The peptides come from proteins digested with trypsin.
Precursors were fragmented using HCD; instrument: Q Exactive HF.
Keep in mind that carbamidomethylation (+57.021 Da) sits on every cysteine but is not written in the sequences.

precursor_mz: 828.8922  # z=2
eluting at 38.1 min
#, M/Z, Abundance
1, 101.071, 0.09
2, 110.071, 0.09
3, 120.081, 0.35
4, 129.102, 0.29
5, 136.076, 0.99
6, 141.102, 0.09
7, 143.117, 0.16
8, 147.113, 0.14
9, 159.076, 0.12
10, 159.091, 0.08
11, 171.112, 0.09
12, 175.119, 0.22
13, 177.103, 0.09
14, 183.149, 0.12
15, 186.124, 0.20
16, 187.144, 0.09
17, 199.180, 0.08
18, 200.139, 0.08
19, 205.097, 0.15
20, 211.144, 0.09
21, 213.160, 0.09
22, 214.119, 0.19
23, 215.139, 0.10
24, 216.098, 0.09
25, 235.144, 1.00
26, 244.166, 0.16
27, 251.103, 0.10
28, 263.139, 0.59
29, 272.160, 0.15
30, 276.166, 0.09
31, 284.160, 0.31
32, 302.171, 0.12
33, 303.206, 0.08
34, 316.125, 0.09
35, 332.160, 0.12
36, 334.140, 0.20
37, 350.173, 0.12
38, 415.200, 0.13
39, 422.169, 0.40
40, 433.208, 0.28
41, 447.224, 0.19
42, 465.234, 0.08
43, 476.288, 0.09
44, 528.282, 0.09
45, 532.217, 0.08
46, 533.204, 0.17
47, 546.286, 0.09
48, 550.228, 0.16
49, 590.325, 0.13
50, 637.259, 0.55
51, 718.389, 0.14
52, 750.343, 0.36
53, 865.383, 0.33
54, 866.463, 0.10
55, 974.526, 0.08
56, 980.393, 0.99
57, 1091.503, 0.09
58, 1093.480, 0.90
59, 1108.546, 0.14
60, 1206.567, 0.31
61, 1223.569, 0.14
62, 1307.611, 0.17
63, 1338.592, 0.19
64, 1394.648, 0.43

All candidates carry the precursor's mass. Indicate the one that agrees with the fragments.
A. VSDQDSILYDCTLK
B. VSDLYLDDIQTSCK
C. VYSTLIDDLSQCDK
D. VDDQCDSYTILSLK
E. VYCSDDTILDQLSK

C, namely VYSTLIDDLSQCDK. Tally of matched b and y ions: 1 for A, 1 for B, 12 for C, 1 for D and 4 for E.

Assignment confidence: 99%
Annotated peaks: 235.144: a2, 136.076: immonium Y, 980.393: y8, 1093.480: y9, 263.139: b2, 637.259: y5, 1394.648: y12, 422.169: y3, 750.343: y6, 284.160: int. STL-H2O, 1206.567: y10, 129.102: y1-H2O, 433.208: b4-H2O, 1307.611: y11, 533.204: y4-NH3, 550.228: y4, 147.113: y1, 350.173: b3, 302.171: int. STL, 332.160: b3-H2O, 215.139: int. TL, 251.103: int. YS, 187.144: int. TL-CO, 101.071: immonium Q, 216.098: int. SQ, 546.286: b5-H2O, 532.217: y4-H2O, 465.234: int. YSTL